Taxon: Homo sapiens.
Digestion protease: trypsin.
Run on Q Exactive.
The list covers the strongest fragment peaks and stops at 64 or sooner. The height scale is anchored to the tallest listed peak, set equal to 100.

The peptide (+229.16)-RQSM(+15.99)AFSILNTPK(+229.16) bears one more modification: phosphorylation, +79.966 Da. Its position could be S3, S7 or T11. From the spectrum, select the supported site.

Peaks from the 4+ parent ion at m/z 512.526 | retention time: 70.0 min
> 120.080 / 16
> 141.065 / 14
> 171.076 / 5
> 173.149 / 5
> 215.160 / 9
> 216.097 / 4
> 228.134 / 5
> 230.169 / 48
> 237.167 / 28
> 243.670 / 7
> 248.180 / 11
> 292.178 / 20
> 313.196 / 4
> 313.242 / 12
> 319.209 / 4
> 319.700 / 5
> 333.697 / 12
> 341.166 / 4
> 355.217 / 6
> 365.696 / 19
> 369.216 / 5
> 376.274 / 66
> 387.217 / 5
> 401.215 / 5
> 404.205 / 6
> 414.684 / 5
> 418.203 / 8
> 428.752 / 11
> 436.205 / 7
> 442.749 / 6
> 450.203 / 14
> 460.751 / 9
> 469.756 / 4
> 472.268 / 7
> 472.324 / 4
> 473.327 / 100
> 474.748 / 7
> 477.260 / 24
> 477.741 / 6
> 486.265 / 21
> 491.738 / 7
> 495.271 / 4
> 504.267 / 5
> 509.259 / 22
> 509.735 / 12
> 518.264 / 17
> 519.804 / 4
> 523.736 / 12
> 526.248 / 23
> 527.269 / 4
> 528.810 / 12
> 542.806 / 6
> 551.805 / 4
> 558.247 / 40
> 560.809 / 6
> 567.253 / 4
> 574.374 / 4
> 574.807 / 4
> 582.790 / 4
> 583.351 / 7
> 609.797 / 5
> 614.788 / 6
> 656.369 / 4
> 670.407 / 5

Evidence: b(4)++ at 414.684, b(5)++ at 450.203 and b(6)++ at 523.736. Fits S3. Does not fit S7. What is seen for b(4)++ at 414.684, b(5)++ at 450.203 and b(6)++ at 523.736 fits S3 and does not fit T11. The site is S3: (+229.16)-RQS(+79.97)M(+15.99)AFSILNTPK(+229.16).

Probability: 0.99
Labelled peaks: Imm-F at 120.080, NT internal at 216.097, LN internal at 228.134, whole tag at 230.169, y(2)++ at 237.167, b(3)-H3PO4++ at 292.178, b(3)++ at 341.166, b(4)-H3PO4++ at 365.696, y(1)+ at 376.274, b(5)-H3PO4++ at 401.215, b(4)++ at 414.684, b(5)++ at 450.203, y(2)+ at 473.327, b(6)-H3PO4++ at 474.748, b(7)-H3PO4++ at 518.264, b(6)++ at 523.736, b(7)-H2O++ at 558.247, b(7)++ at 567.253, y(3)+ at 574.374, b(8)-H3PO4++ at 574.807, b(3)-H3PO4+ at 583.351, b(8)-H2O++ at 614.788, y(4)-H2O+ at 670.407